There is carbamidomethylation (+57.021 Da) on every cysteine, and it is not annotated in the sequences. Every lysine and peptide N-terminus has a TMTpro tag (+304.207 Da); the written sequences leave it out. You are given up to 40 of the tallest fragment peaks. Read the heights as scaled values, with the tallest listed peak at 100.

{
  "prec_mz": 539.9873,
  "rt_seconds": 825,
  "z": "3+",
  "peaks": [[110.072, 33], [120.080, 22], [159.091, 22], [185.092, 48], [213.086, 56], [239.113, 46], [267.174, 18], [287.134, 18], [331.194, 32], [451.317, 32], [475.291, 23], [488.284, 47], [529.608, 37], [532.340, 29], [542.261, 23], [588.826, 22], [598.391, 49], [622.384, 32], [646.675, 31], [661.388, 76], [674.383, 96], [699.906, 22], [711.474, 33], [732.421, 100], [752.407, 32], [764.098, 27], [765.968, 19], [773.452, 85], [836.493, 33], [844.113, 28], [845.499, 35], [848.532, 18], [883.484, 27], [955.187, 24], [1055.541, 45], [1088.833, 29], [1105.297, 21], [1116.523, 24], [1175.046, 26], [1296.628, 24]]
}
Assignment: NLEAIVSVIAER
Est. probability: 0.99
Modifications: only the fixed ones
Calculated mass: 1616.9422 Da
Share of listed intensity explained: 34%
Bonds covered: 6 of 11
Species: Homo sapiens
Precursor neutral mass: 1616.940 Da
Order taken from the database: N1-L2, S7-V8, I9-R12
Interpreted peaks:
287.134: y2-NH3
488.284: y4
532.340: b2
661.388: b3
674.383: y6
732.421: b4
773.452: y7
845.499: b5

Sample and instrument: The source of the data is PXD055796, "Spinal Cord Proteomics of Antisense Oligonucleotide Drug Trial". Biological source: Homo sapiens. Conditions of this sample: run type: fraction series; material: spinal cord tissue; extract: high-pH reversed-phase peptide fraction; fraction: 06. Enzymatic digestion was performed using trypsin. Precursors were fragmented using HCD; instrument: Orbitrap Astral.